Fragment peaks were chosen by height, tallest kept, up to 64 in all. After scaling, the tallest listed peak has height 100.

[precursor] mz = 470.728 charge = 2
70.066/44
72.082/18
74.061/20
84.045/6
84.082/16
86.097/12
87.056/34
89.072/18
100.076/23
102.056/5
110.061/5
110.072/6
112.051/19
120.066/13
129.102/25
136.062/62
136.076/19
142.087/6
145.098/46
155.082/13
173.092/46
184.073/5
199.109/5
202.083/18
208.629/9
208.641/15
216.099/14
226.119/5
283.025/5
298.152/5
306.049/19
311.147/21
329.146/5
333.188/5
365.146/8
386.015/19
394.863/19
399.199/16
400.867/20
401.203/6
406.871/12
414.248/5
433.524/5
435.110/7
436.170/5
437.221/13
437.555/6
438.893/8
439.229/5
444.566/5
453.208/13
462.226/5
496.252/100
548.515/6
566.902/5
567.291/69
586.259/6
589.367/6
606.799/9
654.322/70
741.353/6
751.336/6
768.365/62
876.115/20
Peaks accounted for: {"439.229": "y3", "496.252": "y4", "567.291": "y5", "654.322": "y6", "768.365": "y7", "173.092": "b2", "751.336": "y7-NH3", "155.082": "b2-H2O", "145.098": "a2", "216.099": "SAG internal", "74.061": "immonium T", "87.056": "immonium N", "136.076": "immonium Y"}
ID: ATNSAGTRY (0.99)
Chemical formula: C38H61N13O15
Calculated monoisotopic mass: 939.4410 Da
Share of listed intensity explained: 45%
Bonds covered: 5 of 8
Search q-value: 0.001

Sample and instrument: The sample was prepared from Homo sapiens. Experimental condition: material: ovarian tumor tissue; clinical group: high-grade serous ovarian carcinoma; extract: MHC class I immunoprecipitated peptides (W6/32). The samples were not digested with a protease. The instrument used was Q Exactive HF.